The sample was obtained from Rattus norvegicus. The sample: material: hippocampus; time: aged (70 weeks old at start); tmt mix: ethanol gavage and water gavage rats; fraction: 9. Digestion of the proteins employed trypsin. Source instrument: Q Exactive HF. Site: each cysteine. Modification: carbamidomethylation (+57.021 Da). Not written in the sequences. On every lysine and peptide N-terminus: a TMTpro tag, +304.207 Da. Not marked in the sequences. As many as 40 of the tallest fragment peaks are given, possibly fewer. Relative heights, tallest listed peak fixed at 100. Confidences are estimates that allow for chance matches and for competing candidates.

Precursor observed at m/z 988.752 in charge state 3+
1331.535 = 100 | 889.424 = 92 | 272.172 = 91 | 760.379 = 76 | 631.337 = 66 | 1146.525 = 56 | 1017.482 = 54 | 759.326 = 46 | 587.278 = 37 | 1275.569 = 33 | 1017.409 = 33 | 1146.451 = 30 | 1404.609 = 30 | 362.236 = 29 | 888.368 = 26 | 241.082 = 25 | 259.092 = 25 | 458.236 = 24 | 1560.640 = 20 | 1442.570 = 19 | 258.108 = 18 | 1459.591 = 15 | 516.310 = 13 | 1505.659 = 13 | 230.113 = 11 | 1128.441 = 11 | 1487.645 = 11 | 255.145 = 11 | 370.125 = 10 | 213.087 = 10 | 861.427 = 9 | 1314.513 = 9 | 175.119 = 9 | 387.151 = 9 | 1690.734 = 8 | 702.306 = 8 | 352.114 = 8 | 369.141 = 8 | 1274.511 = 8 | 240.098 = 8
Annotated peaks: 175.12 = y1 +R, 272.17 = y2 +P, 458.24 = y4 +GE, 587.28 = y5 +E, 702.31 = y6 +D, 759.33 = y7 +G, 888.37 = y8 +E, 1017.41 = y9 +E, 1146.45 = y10 +E, 1274.51 = y11 +Q, 1331.54 = y12 +G, 1459.59 = y13 +Q, 1560.64 = y14 +T, 362.24 = b1 +G, 516.31 = b3 +PG, 631.34 = b4 +D, 760.38 = b5 +E, 889.42 = b6 +E, 1017.48 = b7 +Q, 1146.53 = b8 +E, 1275.57 = b9 +E, 1404.61 = b10 +E, 1505.66 = b11 +T, 1690.73 = b13 +QG, 255.15 = y2-NH3, 1128.44 = y10-H2O, 1314.51 = y12-NH3, 1442.57 = y13-NH3, 1487.65 = b11-H2O, 861.43 = a6, 230.11 = int. TQ, 240.10 = int. EQ-H2O, 241.08 = int. EE-H2O, 258.11 = int. EQ, 259.09 = int. EE, 369.14 = int. EEQ-H2O, 387.15 = int. EEQ
Proposed peptide: GPGDEEQEEETQGQEEEGDEGEPR [99%]
Calculated monoisotopic mass: 2963.2349 Da; Bond coverage: 21 of 23; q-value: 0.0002; Protein match: E3 ubiquitin-protein ligase RNF167 (Rnf167, Q5XIL0); Location: 278-301; Observed mass: 2963.234 Da